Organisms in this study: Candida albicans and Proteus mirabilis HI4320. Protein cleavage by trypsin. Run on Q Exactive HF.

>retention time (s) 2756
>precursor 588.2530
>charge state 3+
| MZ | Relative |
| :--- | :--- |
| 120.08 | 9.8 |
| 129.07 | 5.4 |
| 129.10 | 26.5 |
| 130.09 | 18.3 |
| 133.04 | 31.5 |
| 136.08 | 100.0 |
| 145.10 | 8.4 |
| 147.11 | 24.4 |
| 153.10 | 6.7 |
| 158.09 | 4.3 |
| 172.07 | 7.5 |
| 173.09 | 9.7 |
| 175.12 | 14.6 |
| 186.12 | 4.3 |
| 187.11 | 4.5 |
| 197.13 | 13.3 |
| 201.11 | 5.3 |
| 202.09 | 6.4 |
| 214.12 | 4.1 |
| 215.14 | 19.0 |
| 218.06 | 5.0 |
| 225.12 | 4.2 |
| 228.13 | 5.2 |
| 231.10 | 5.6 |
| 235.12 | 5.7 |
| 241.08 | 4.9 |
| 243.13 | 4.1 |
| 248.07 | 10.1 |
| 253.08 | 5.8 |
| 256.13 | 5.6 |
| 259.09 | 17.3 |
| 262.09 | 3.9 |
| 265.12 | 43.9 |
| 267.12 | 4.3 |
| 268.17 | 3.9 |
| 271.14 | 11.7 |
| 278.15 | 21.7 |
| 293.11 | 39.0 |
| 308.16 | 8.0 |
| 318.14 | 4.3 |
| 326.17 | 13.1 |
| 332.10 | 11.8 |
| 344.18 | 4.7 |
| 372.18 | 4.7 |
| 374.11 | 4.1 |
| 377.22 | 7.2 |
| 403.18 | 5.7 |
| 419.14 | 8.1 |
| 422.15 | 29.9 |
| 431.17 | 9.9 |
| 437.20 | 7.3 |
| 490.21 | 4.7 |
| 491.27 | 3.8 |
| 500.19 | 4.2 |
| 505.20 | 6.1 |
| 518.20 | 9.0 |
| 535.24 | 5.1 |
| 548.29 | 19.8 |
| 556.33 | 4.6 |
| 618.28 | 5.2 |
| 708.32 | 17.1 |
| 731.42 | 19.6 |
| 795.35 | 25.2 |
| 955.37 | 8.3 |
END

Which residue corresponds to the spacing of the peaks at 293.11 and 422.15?
The step is 129.04; glutamate (E) has residue mass 129.04 and matches it.

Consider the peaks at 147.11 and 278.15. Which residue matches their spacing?
The gap is 131.04, which matches methionine (M), residue mass 131.04.

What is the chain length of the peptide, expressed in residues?
15 residues long.

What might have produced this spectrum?
  YEEITATC[+57.0215]SC[+57.0215]GNVMK (confidence 0.99)

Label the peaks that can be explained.
ion	m/z
y1	147.11
y2	278.15
y3	377.22
y4	491.27
y5	548.29
y6	708.32
y7	795.35
y8	955.37
b2	293.11
b3	422.15
b4	535.24
y1-18	129.10
y1-17	130.09
b5-18	618.28
a2	265.12
int TA-28	145.10
int GN	172.07
int TA	173.09
int NV-28	186.12
int IT-18	197.13
int NV	214.12
int IT	215.14
int C[+57.0215]G	218.06
int EI-18	225.12
int EE-28	231.10
int EE-18	241.08
int EI	243.13
int C[+57.0215]S	248.07
int EE	259.09
int TC[+57.0215]	262.09
int GNV	271.14
int EIT-18	326.17
int C[+57.0215]GN	332.10
int EIT	344.18
int EEI	372.18
int C[+57.0215]GNV	431.17
imm. C(cam)	133.04
imm. Y	136.08